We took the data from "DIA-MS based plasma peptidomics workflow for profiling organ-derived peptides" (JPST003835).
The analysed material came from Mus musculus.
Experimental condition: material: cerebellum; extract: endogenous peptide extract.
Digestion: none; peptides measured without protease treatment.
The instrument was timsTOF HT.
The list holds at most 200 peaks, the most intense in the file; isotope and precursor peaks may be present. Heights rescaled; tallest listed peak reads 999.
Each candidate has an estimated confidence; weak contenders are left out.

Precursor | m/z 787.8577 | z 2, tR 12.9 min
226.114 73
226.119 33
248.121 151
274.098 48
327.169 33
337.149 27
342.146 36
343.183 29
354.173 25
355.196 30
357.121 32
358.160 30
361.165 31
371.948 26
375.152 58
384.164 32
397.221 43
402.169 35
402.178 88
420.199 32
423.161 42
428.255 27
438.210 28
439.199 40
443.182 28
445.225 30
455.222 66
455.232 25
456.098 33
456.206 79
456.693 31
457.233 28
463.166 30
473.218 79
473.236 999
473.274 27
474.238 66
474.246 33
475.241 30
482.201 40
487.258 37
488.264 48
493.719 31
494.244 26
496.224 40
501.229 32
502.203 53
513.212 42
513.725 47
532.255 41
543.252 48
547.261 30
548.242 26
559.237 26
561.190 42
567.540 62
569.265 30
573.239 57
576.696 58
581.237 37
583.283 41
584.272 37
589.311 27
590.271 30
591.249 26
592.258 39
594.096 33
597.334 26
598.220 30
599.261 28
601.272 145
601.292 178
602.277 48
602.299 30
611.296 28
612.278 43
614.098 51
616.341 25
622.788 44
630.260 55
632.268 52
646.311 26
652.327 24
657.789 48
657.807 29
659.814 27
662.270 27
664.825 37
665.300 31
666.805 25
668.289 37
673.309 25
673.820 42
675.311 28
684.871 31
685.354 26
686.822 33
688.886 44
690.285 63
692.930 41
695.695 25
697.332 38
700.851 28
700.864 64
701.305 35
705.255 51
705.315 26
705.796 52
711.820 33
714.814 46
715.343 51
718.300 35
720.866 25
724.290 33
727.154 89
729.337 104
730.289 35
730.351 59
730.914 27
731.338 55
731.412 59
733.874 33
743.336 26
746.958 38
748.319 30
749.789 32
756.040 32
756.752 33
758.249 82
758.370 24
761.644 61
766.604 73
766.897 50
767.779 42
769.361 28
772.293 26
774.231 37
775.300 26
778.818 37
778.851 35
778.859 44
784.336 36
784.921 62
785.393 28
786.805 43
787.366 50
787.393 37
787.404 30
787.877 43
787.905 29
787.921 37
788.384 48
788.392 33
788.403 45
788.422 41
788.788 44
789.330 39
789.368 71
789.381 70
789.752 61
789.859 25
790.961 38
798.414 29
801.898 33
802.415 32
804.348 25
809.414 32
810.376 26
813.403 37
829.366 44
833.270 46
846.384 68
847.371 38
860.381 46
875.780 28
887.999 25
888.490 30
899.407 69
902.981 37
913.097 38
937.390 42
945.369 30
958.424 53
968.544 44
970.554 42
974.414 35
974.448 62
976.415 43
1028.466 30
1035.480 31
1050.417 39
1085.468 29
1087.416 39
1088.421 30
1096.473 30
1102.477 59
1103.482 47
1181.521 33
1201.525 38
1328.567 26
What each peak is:
248.121	y2
473.236	y4
601.292	y5
715.343	y6
846.384	y7
974.448	y9
402.178	b5
473.218	b6
601.272	b7
729.337	b9
860.381	b10
974.414	b11
1102.477	b12
455.222	y4-H2O
456.206	y4-NH3
583.283	y5-H2O
584.272	y5-NH3
697.332	y6-H2O
829.366	y7-NH3
899.407	y8-H2O
384.164	b5-H2O
1085.468	b12-NH3
1181.521	b13-H2O
445.225	a6
778.851	prec-H2O 2+
226.119	int QP
327.169	int PQT
474.238	y4 isotope
475.241	y4 2nd isotope
602.277	b7 isotope
602.299	y5 isotope
1103.482	b12 isotope
Sequence: AAMGAAQGAMNQPQTQ - confident, 99%
Calculated monoisotopic mass: 1573.6977 Da
Error: +2.0 ppm
Intensity explained: 31%
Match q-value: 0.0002
Source protein: Secretory carrier-associated membrane protein 5 (Scamp5, Q9JKD3)
Location: 207-222
Measured neutral mass: 1573.701 Da
Residues whose order the peaks leave open: A1-A5, G8-A9, P13-Q14, T15-Q16